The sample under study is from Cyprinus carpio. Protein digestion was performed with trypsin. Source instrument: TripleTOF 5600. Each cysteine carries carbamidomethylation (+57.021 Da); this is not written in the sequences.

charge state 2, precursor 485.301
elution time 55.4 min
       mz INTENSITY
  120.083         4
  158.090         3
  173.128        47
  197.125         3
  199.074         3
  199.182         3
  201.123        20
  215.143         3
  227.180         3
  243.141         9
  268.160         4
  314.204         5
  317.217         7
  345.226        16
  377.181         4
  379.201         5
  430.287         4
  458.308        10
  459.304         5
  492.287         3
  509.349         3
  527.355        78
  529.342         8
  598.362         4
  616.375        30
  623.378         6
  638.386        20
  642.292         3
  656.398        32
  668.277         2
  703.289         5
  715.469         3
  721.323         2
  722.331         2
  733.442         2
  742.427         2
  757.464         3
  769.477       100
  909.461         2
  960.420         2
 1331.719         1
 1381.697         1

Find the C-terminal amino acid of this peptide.
K (lysine).

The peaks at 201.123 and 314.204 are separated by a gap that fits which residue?
The residue matching the gap of 113.081 is leucine or isoleucine (L/I), residue mass 113.084.

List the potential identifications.
1) SLLEPLGLK (98%)

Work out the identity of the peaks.
769.48 = y7+; 527.36 = y5+; 173.13 = a2+; 656.40 = y6+; 201.12 = b2+; 638.39 = y6-H2O+; 317.22 = y3+; 314.20 = b3+

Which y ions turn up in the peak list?
y3, y5, y6 and y7.

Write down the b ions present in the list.
b2 and b3.

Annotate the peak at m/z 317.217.
m/z 317.217 is identified as y3+, representing the last 3 residues (GLK), charge 1+.

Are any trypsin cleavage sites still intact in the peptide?
Zero missed sites.